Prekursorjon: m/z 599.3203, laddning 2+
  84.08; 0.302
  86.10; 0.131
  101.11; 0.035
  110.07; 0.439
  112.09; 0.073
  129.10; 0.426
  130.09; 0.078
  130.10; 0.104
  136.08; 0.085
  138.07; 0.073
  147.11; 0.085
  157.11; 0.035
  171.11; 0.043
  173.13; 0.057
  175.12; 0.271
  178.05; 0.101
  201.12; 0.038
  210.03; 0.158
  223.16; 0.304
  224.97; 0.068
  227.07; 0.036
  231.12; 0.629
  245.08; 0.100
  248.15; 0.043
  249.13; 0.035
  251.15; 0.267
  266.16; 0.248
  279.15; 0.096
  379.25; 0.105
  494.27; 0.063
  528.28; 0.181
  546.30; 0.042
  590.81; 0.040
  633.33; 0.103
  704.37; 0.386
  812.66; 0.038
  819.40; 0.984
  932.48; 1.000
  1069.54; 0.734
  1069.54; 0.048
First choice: KHIDASGSINR, confident
Modified residues: none
Chemical formula: C49H84N18O17
Error: -0.1 ppm
Matched intensity: 71%
Bonds covered: 7 of 10
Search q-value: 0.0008
Observed mass: 1196.626 Da
Labelled peaks: 84.08 is immonium K-NH3, 86.10 is immonium L/I, 101.11 is a1, 110.07 is immonium H, 112.09 is immonium R-NH3, 157.11 is y1-H2O, 173.13 is int(SI-CO), 175.12 is y1, 201.12 is int(SI), 223.16 is int(HI-CO), 248.15 is b2-H2O, 249.13 is b2-NH3, 251.15 is int(HI), 266.16 is b2, 379.25 is b3, 494.27 is b4, 546.30 is y5, 590.81 is prec-NH3^2, 633.33 is y6, 704.37 is y7, 819.40 is y8, 932.48 is y9, 1069.54 is y10

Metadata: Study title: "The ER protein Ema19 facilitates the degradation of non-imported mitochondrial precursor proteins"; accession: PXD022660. Species in the dataset: Chlamydomonas reinhardtii and Saccharomyces cerevisiae. Sample details: material: cell lysate; medium: full medium with 2% glucose; extract: GFP-Trap co-immunoprecipitation, on-bead tryptic digest. The peptides result from digestion with trypsin. The mass spectrometer was Q Exactive HF. The peak lists were processed by MaxQuant, which moves fragments of known charge to their 1+ m/z.